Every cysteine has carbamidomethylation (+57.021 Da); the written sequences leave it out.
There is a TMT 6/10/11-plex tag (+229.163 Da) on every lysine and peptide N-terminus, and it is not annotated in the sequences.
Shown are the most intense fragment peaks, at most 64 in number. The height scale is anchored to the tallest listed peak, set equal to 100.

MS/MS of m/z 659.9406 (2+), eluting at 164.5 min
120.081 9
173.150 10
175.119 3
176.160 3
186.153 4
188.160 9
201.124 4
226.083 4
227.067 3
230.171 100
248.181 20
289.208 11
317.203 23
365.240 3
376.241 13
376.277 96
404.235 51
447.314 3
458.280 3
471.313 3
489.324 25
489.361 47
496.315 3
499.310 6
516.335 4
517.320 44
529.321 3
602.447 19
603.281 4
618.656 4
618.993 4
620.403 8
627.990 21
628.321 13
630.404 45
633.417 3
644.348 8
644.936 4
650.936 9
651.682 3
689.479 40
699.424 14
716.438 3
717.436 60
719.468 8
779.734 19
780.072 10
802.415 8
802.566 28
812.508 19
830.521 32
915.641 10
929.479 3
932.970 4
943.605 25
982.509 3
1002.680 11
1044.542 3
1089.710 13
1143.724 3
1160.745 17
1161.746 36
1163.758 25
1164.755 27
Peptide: SSLISLLK - very likely, 85%; SSILSLIK - long shot, 10%
The sequence fits with Ile and with Leu.
Monoisotopic mass: 1317.8637 Da
Precursor mass error: +2.2 ppm
Bonds covered: 7 of 7
Residues the ladder does not order: none
Assigned peaks, taking the likeliest candidate: {"internal SL": 201.12, "intact tag": 230.17, "a1": 289.21, "b1": 317.20, "a2": 376.24, "y1": 376.28, "b2": 404.24, "a3": 489.32, "y2": 489.36, "b3-H2O": 499.31, "b3": 517.32, "y3": 602.45, "b4": 630.40, "precursor-H2O++": 650.94, "y4": 689.48, "b5-H2O": 699.42, "b5": 717.44, "y5": 802.57, "b6-H2O": 812.51, "b6": 830.52, "y6": 915.64, "b7": 943.61, "y7": 1002.68}

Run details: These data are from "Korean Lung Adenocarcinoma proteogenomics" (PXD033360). Sample source (organism): Homo sapiens. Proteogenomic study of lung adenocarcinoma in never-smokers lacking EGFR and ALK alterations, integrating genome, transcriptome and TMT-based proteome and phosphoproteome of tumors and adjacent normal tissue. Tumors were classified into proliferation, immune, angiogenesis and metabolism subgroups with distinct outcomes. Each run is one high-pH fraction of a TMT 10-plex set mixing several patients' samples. Recorded for this sample: material: lung tissue; clinical group: never-smoker lung adenocarcinoma without EGFR or ALK alteration; extract: tryptic peptides, high-pH reversed-phase fraction, global proteome; fraction: 8. The enzyme used for digestion was trypsin. Instrument used: Q Exactive. Fragmentation used: HCD.